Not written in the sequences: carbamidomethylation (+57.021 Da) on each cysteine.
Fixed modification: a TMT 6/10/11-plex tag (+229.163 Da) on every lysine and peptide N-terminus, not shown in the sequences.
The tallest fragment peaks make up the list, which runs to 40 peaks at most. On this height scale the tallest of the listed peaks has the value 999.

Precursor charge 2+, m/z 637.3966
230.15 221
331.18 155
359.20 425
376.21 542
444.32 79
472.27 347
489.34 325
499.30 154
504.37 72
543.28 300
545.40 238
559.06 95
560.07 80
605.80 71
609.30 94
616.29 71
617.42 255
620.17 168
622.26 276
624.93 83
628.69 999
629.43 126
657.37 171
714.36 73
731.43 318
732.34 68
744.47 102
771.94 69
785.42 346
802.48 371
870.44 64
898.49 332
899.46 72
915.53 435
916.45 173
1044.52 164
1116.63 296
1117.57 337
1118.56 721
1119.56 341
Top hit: ELANQLK (confidence 99%)
Modifications: only the fixed ones
Formula: C51[13C]8H102N12[15N]2O16
Precursor error: -1.6 ppm
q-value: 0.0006
Protein: Urea transporter 1 (SLC14A1, Q13336)
Species: Homo sapiens
Order not fixed by the main ion series: none
Peak annotations: 376.21 = y1 | 489.34 = y2 | 617.42 = y3 | 731.43 = y4 | 802.48 = y5 | 915.53 = y6 | 359.20 = b1 | 472.27 = b2 | 543.28 = b3 | 657.37 = b4 | 785.42 = b5 | 898.49 = b6 | 714.36 = y4-NH3 | 331.18 = a1 | 444.32 = a2 | 870.44 = a6 | 628.69 = precursor-H2O 2+ | 732.34 = y4 isotope | 899.46 = b6 isotope | 916.45 = y6 isotope

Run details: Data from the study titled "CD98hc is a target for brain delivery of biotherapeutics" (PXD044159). Source organism: Homo sapiens. Cleavage enzyme: trypsin. Instrument and fragmentation method: Orbitrap Fusion, CID. Fragments were measured at unit resolution, so match them within 0.5 m/z.